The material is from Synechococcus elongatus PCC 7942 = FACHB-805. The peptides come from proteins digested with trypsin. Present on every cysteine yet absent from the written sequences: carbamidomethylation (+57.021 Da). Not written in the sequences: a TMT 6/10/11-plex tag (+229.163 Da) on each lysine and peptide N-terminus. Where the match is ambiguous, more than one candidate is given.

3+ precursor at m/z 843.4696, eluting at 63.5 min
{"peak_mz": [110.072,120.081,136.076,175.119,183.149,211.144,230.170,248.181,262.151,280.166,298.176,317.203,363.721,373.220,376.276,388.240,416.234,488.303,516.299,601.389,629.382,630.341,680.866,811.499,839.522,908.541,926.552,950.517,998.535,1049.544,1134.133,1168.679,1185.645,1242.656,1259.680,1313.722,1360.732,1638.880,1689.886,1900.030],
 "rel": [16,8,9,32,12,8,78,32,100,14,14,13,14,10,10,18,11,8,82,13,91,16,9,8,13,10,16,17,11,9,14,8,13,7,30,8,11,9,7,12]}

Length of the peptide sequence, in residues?
Peptide length = 19 residues.

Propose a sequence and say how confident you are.
SAQLPISLETPIGKEEDSR, confident, 99%

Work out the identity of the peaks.
y1 (175.119), y2 (262.151), y7 (1049.544), y9 (1259.680), y9 2+ (630.341), y10 (1360.732), y10 2+ (680.866), y13 (1689.886), y15 (1900.030), y15 2+ (950.517), b1 (317.203), b2 (388.240), b3 (516.299), b4 (629.382), b6 (839.522), b7 (926.552), b9 (1168.679), b17 2+ (1134.133), y9-NH3 (1242.656), y16-NH3 2+ (998.535), b7-H2O (908.541), a3 (488.303), a4 (601.389), int. LP-CO (183.149), int. LP (211.144), int. PIS-H2O (280.166), int. PIS (298.176), whole tag (230.170)

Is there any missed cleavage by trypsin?
Number missed: 1, directly after K14.